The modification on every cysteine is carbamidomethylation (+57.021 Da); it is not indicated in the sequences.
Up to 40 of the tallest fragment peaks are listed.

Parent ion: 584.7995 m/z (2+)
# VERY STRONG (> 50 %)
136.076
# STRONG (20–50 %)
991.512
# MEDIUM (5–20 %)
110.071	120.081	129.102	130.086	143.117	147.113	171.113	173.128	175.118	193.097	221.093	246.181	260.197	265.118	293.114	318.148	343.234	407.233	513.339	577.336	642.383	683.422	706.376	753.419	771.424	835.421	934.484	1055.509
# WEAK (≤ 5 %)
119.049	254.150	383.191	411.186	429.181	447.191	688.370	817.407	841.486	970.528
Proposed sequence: IGYEEGLM[+15.9949]IK
Confidence in the match: 99%
Mods: oxidation on M8; Chemical formula: C52H85N11O17S; Mass error: -0.1 ppm; Protein's organism: Phaeodactylum tricornutum; Neutral mass: 1167.584 Da; Residues the ladder does not order: G6-L7
Peak labels:
129.102	y1-H2O
130.086	y1-NH3
136.076	immonium Y
143.117	a2
147.113	y1
171.113	b2
193.097	int(GY-CO)
221.093	int(GY)
260.197	y2
265.118	int(YE-CO)
293.114	int(YE)
318.148	int(GLM[+15.9949])
343.234	y3-CH4SO
407.233	y3
447.191	int(EGLM[+15.9949])
513.339	y5-CH4SO
577.336	y5
642.383	y6-CH4SO
688.370	y6-H2O
706.376	y6
771.424	y7-CH4SO
817.407	y7-H2O
835.421	y7
934.484	y8-CH4SO
991.512	y9-CH4SO
1055.509	y9

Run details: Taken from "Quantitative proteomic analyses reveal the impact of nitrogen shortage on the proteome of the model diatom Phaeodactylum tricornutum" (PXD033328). The analysed material came from Phaeodactylum tricornutum. Digest: trypsin. Recorded with HCD fragmentation (instrument: Q Exactive HF).